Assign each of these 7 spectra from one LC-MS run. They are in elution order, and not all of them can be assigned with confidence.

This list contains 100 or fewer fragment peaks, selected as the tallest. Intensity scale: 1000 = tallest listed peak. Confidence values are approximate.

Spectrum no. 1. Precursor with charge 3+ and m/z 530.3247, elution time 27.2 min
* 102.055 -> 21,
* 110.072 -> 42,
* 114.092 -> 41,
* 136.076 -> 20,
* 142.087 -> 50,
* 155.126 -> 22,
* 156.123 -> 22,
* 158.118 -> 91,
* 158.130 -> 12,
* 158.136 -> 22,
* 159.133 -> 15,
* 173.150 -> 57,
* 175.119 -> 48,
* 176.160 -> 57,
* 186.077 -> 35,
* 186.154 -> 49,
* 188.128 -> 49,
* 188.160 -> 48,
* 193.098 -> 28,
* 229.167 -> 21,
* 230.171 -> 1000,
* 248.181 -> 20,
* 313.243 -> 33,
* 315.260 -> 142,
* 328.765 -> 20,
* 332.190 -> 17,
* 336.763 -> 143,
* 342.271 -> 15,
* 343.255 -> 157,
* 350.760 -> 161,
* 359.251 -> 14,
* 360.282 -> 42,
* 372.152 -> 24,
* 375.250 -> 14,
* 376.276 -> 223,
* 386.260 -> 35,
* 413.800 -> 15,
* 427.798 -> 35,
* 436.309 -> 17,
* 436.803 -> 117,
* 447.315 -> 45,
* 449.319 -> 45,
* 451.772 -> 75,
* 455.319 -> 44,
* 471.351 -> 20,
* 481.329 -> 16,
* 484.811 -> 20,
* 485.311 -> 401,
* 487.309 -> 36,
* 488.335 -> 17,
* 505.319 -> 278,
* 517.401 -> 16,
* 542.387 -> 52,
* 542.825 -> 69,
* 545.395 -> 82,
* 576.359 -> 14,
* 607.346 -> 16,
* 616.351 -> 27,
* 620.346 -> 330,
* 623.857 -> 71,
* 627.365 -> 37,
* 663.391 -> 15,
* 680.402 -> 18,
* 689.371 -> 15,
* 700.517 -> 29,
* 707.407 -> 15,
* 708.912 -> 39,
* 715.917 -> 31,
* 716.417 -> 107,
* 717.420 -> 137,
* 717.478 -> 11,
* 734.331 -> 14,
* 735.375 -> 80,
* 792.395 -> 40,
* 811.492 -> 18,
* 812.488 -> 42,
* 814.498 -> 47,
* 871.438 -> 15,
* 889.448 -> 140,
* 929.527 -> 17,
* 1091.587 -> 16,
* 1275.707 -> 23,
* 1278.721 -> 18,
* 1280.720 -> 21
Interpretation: [TMT6plex]-IK[TMT6plex]PGDDEK[TMT6plex]
Reliability: almost certain, 99%
Mass error: +5.2 ppm; Cleavages seen: 7 of 7; Source protein: Titin (Ttn, A2ASS6); Position in protein: 33518-33525
Matched peaks:
230.171 whole tag
485.311 b5++
620.346 y3
505.319 y2
376.276 y1
350.760 b2++
343.255 b1
315.260 a1
889.448 y6
735.375 y4
623.857 y7++
542.825 b6++
792.395 y5
627.365 K[TMT6plex]PGD internal
487.309 y2-H2O
427.798 b4++
700.517 b2
102.055 immonium E
607.346 b7++
871.438 y6-H2O
359.251 y1-NH3

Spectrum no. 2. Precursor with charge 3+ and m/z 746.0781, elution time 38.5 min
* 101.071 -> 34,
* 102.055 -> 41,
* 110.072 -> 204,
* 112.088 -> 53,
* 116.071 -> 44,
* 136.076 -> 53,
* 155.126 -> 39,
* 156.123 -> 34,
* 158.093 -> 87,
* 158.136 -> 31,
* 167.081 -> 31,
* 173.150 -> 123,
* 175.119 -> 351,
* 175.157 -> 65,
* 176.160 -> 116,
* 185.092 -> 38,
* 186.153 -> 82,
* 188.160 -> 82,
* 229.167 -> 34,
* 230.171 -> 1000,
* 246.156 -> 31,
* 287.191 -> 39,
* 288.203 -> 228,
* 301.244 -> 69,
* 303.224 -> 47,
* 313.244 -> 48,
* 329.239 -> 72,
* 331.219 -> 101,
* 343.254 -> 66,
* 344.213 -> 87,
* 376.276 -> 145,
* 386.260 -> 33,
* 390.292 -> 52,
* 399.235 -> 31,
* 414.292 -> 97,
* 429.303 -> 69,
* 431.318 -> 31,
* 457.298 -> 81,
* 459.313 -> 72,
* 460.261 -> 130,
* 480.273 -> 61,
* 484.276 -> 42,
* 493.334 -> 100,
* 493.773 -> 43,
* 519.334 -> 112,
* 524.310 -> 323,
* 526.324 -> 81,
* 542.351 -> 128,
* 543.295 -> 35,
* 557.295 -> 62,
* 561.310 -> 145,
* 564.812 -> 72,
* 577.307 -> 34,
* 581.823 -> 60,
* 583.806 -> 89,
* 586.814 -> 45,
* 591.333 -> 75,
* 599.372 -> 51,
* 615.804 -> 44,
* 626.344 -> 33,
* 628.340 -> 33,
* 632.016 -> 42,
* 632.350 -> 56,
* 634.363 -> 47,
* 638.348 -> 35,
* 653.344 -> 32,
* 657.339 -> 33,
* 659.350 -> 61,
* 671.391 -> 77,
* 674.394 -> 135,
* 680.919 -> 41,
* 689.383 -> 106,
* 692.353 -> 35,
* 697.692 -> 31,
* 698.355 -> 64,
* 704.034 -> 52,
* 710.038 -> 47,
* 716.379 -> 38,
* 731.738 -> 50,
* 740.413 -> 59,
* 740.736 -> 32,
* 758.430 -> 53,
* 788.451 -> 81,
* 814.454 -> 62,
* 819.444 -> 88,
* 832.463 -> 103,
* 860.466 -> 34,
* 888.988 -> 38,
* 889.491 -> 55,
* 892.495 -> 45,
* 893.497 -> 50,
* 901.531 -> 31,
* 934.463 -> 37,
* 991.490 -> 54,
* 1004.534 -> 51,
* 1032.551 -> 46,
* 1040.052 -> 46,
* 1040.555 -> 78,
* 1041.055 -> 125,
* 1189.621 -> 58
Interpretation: [TMT6plex]-TETLASLEDTK[TMT6plex]QTNAR
Reliability: almost certain, 99%
Mass error: +0.6 ppm; Cleavages seen: 9 of 15; Source protein: CAP-Gly domain-containing linker protein 1 (Clip1, Q922J3); Position in protein: 1056-1071
Matched peaks:
230.171 whole tag
175.119 y1
524.310 y7++
561.310 b3
674.394 b4
460.261 b2
832.463 b6
331.219 b1
158.093 y1-NH3
814.454 b6-H2O
581.823 y8++
1189.621 b9
889.491 y14++ 13C
112.088 immonium R-NH3
303.224 a1
102.055 immonium E
888.988 y14++
543.295 b3-H2O
101.071 immonium Q
246.156 y2

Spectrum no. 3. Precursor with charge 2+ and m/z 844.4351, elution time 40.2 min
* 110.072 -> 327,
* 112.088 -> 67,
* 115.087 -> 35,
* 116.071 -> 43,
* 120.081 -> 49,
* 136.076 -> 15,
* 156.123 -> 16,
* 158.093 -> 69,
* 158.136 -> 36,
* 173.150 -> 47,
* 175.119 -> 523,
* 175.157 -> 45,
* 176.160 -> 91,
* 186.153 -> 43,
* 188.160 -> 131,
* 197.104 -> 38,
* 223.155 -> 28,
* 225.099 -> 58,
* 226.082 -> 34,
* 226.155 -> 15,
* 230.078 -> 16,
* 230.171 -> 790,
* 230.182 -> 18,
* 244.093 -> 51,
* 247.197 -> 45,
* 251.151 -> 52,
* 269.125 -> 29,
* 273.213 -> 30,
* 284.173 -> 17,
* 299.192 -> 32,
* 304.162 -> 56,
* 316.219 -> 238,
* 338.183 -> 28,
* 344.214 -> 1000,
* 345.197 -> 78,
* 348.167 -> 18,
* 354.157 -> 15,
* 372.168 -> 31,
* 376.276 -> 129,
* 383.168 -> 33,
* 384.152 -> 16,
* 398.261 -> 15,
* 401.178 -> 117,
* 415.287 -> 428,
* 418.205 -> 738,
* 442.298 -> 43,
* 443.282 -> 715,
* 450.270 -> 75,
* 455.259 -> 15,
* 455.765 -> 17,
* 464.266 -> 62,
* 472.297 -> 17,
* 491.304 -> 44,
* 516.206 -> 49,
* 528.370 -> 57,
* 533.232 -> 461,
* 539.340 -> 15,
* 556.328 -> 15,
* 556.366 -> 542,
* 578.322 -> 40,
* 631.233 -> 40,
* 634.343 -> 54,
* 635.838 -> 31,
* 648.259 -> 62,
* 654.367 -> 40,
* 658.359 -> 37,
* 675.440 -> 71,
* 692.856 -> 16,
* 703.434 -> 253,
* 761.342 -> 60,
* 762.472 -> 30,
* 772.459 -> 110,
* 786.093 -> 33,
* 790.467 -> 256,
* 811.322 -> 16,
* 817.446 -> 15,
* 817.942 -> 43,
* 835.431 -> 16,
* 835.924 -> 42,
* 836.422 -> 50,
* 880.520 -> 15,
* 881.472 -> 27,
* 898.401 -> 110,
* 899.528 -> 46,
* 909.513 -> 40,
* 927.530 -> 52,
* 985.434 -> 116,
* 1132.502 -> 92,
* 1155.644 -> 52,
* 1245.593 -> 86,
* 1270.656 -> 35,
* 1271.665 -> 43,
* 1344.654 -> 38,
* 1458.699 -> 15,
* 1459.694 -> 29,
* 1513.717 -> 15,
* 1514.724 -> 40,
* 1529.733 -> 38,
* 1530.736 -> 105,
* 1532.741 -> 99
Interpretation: [TMT6plex]-NVLFSHLDDNER
Reliability: almost certain, 99%
Mass error: +1.7 ppm; Cleavages seen: 11 of 11
Matched peaks:
344.214 b1
230.171 whole tag
418.205 y3
443.282 b2
556.366 b3
175.119 y1
533.232 y4
415.287 a2
110.072 immonium H
790.467 b5
703.434 b4
316.219 a1
401.178 y3-NH3
985.434 y8
898.401 y7
772.459 b5-H2O
1132.502 y9
1245.593 y10
675.440 a4
158.093 y1-NH3
112.088 immonium R-NH3
464.266 b6++
648.259 y5
761.342 y6
225.099 SH internal
528.370 a3
304.162 y2
1155.644 b8
927.530 b6
251.151 HL internal
244.093 NE internal
836.422 precursor-NH3++ 13C
120.081 immonium F
516.206 y4-NH3
899.528 a6
1271.665 b9 13C
835.924 precursor-NH3++
631.233 y5-NH3
578.322 b8++
909.513 b6-H2O
1344.654 y11
197.104 SH-CO internal
1270.656 b9
226.082 NE-H2O internal
372.168 y6-H2O++
635.838 b9++
762.472 a5
338.183 SHL internal
223.155 HL-CO internal
835.431 precursor-H2O++
692.856 b10++
230.078 DN internal
539.340 b3-NH3
455.259 b6-H2O++

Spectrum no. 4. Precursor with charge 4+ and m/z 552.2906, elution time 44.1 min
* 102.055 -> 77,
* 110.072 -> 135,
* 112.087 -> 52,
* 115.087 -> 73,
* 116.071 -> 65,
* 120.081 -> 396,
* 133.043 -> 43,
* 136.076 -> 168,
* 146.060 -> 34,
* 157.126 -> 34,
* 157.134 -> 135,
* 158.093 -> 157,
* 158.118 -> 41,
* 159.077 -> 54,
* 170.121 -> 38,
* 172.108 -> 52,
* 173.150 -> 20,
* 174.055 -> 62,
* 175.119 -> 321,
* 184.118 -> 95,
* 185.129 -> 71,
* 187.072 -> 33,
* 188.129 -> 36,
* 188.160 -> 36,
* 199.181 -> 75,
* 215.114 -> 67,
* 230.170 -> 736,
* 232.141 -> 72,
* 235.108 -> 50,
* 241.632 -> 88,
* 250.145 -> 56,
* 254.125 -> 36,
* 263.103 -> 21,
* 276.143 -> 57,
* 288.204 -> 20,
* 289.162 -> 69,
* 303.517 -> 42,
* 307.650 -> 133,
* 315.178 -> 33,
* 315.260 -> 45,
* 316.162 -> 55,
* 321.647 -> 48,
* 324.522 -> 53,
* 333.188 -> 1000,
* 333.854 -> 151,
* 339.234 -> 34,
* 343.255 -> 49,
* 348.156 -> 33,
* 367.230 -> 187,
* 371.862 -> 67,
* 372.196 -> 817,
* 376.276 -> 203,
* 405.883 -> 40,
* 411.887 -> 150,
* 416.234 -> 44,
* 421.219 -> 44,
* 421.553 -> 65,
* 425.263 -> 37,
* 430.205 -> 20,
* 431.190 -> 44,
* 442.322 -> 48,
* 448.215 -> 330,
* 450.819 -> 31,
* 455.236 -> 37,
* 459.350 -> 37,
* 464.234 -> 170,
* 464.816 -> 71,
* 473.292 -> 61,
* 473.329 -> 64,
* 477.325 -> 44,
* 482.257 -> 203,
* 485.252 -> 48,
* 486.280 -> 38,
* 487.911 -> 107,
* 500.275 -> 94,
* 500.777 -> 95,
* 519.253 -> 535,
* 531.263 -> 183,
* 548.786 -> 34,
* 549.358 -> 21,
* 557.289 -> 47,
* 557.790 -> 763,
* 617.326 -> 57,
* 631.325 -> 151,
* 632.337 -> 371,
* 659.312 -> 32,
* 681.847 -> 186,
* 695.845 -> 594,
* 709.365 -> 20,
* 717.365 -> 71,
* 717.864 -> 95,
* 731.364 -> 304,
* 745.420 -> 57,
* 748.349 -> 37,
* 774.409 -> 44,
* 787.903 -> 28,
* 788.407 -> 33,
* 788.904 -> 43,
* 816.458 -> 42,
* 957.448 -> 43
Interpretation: [TMT6plex]-HDC[Carbamidomethyl]K[TMT6plex]DFEALLADTGR
Reliability: almost certain, 99%
Mass error: +3.6 ppm; Cleavages seen: 14 of 14; Source protein: Protein mono-ADP-ribosyltransferase PARP16 (Parp16, Q7TMM8); Position in protein: 50-64
Matched peaks:
333.188 y3
372.196 b5+++
557.790 b5++
230.170 whole tag
695.845 b7++
519.253 y5
120.081 immonium F
632.337 y6
448.215 y4
175.119 y1
731.364 b8++
482.257 b2
367.230 b1
464.234 b7+++
158.093 y1-NH3
631.325 b6++
333.854 b4+++
110.072 immonium H
157.134 AL-CO internal
487.911 b8+++
184.118 b1++
500.777 b4++ 13C
500.275 b4++
241.632 b2++
102.055 immonium E
232.141 y2
185.129 AL internal
215.114 y2-NH3
421.553 b6+++ 13C
473.292 K[TMT6plex]D internal
745.420 y7
316.162 y3-NH3
159.077 TG internal
112.087 immonium R-NH3
235.108 DF-CO internal
321.647 b3++
421.219 b6+++
431.190 y4-NH3
133.043 immonium C(cam)
788.904 b9++ 13C2
816.458 y8
748.349 DC[Carbamidomethyl]K[TMT6plex]D internal
548.786 b5-H2O++
339.234 a1
788.407 b9++ 13C
187.072 AD internal
348.156 FEA internal
315.178 y3-H2O
787.903 b9++
263.103 DF internal
430.205 y4-H2O

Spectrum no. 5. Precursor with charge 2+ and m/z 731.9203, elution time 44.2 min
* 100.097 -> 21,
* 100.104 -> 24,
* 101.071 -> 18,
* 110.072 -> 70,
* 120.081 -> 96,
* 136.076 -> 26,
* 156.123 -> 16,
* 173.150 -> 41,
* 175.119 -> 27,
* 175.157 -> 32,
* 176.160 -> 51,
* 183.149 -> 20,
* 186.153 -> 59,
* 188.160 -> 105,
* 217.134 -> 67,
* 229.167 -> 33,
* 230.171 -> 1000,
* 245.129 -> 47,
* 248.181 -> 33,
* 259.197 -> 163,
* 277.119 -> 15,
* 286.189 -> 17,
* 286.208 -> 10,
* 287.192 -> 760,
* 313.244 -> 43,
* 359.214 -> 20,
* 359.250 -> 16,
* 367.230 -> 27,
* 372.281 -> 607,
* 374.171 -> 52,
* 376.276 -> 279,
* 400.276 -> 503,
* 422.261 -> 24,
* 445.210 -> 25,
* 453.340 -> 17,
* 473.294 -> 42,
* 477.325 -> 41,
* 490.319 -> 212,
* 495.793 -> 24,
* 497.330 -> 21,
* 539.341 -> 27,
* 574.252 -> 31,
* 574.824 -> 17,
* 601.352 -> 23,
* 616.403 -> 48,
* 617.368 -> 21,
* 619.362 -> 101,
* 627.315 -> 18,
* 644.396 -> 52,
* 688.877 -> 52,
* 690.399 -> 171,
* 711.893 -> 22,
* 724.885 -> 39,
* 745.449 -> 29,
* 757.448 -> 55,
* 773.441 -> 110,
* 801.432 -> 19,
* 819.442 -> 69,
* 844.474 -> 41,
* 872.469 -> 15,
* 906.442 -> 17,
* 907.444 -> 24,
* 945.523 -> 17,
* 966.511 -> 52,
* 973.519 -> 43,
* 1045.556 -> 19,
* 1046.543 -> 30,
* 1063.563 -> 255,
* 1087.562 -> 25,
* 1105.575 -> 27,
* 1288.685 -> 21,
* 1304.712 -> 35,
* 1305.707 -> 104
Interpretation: [TMT6plex]-GLPFEAENK[TMT6plex]
Reliability: almost certain, 99%
Mass error: +1.9 ppm; Cleavages seen: 8 of 8
Matched peaks:
230.171 whole tag
287.192 b1
372.281 a2
400.276 b2
376.276 y1
1063.563 y7
490.319 y2
690.399 y4
259.197 a1
773.441 b5
619.362 y3
120.081 immonium F
819.442 y5
217.134 PF-CO internal
644.396 b4
374.171 PFE internal
966.511 y6
616.403 a4
245.129 PF internal
973.519 b7
473.294 y2-NH3
844.474 b6
574.252 PFEAE internal
1046.543 y7-NH3
745.449 a5
445.210 PFEA internal
1087.562 b8
601.352 y3-H2O
497.330 b3
801.432 y5-H2O
1045.556 y7-H2O
945.523 a7
359.250 y1-NH3
277.119 FE internal

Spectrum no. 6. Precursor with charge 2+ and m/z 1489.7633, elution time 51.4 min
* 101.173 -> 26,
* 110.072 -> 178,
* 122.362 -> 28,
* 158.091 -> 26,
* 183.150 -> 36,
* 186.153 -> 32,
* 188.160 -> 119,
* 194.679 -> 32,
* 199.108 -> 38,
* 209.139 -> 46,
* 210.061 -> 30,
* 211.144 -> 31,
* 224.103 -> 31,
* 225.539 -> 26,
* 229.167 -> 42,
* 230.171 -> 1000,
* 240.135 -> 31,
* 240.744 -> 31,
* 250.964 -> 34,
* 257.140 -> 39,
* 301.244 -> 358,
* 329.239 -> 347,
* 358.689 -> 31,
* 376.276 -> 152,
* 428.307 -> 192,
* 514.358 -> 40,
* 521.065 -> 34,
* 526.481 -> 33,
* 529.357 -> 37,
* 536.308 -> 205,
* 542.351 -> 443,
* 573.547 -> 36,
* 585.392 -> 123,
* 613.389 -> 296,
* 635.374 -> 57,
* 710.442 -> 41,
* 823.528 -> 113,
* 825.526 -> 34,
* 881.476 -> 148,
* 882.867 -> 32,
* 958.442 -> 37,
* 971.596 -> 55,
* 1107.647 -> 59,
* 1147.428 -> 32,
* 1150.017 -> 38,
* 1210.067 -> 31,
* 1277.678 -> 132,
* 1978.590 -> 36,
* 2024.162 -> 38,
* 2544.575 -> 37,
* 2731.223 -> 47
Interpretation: [TMT6plex]-VVNAPIFHVNSDDPEAVM[Oxidation]YVC[Carbamidomethyl]K[TMT6plex]
Reliability: highly likely, 90%
Mass error: +1.2 ppm; Cleavages seen: 10 of 21; Source protein: 2-oxoglutarate dehydrogenase complex component E1 (Ogdh, Q60597); Position in protein: 467-488
Matched peaks:
230.171 whole tag
542.351 b3
301.244 a1
329.239 b1
613.389 b4
536.308 y2
428.307 b2
110.072 immonium H
376.276 y1
881.476 y5-CH4SO
1277.678 y9-CH4SO
585.392 a4
823.528 b6
1107.647 b8
635.374 y3
710.442 b5
514.358 a3
183.150 PI-CO internal
211.144 PI internal

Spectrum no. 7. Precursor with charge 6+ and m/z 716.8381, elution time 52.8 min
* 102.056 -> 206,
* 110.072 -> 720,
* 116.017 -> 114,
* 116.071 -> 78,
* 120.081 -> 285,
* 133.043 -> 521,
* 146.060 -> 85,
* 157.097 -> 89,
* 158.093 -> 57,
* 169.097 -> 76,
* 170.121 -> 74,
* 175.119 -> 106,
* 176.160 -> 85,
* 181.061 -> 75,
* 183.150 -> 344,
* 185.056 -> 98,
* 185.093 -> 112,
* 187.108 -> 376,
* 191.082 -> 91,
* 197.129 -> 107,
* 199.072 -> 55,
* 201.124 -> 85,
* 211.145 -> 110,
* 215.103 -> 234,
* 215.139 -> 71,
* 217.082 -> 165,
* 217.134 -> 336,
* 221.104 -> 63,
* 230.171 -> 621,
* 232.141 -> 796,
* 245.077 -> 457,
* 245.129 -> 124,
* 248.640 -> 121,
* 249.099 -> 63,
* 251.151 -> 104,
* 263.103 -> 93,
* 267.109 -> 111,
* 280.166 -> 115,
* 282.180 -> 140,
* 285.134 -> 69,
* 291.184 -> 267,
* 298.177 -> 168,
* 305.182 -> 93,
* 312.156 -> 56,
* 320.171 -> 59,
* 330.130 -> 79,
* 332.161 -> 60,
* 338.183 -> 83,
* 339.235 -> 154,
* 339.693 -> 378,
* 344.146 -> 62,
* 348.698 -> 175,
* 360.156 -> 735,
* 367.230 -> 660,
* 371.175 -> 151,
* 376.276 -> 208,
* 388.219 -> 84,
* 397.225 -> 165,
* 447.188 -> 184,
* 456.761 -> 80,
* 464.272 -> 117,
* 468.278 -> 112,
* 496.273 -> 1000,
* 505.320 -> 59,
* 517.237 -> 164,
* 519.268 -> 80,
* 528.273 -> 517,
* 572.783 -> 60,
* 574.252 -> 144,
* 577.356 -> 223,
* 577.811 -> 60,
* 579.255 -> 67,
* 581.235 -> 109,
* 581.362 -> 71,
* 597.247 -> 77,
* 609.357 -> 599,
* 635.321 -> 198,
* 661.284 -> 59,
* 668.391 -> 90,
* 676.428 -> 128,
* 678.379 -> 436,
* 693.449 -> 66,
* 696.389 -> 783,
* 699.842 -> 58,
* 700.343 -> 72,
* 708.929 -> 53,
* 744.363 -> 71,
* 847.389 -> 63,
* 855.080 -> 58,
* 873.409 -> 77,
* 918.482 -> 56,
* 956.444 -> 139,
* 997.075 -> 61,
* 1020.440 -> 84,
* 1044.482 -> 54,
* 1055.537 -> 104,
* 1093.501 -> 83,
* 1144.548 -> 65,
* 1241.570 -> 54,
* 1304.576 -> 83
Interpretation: [TMT6plex]-HEISPFDVDEIC[Carbamidomethyl]PISLHEMQAHIFHM[Oxidation]ENLSM[Oxidation]DGR
Reliability: about even, 60%
Close rivals: [TMT6plex]-HEISPFDVDEIC[Carbamidomethyl]PISLHEM[Oxidation]QAHIFHMENLSM[Oxidation]DGR (less likely, 25%); another sequence or form (less likely, 15%)
These differ only in where the modification sits.
Source protein: AMP deaminase 1 (Ampd1, Q3V1D3); Position in protein: 36-69
Matched peaks, assuming the first:
496.273 b2
232.141 y2
696.389 b4
360.156 PFD internal
110.072 immonium H
367.230 b1
230.171 whole tag
609.357 b3
133.043 immonium C(cam)
528.273 b7++
245.077 DE internal
678.379 b4-H2O
339.693 b4-H2O++
187.108 DV-CO internal
183.150 PI-CO internal
217.134 PF-CO internal
120.081 immonium F
215.103 DV internal
102.056 immonium E
635.321 b9++
447.188 SPFD internal
348.698 b4++
298.177 ISP internal
397.225 b5++
217.082 DE-CO internal
517.237 y5-CH4SO
339.235 a1
371.175 IC[Carbamidomethyl]P internal
574.252 PFDVD internal
245.129 PF internal
248.640 b2++
280.166 ISP-H2O internal
185.093 SP internal
468.278 a2
267.109 HE internal
211.145 PI internal
581.235 y5
175.119 y1
251.151 LH internal
1055.537 b7
305.182 b3++
263.103 FD internal
668.391 a4
157.097 SP-CO internal
201.124 IS internal
1020.440 y9-CH4SO
388.219 b5-H2O++
338.183 SLH internal
1304.576 y11-CH4SO
519.268 b7-H2O++
330.130 DVD internal
873.409 y8-CH4SO
700.343 b10++ 13C
581.362 a3
744.363 y7-CH4SO
285.134 FH internal
249.099 HE-H2O internal
344.146 VDE internal
577.811 b8++
332.161 SPF internal
320.171 SLH-H2O internal
699.842 b10++
158.093 y1-NH3

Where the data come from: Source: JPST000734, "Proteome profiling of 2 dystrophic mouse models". Taxon: Mus musculus. Conditions of this sample: strain: C57BL/6 background; material: tibialis anterior muscle; health: mixed: healthy and Duchenne muscular dystrophy models; time: 16 weeks of age; multiplexed genotypes: wild type, mdx, mdx52 (3 mice each); fraction: IEF fraction 57. Proteins were proteolysed with trypsin. MS2 spectra: HCD, acquired on Q Exactive.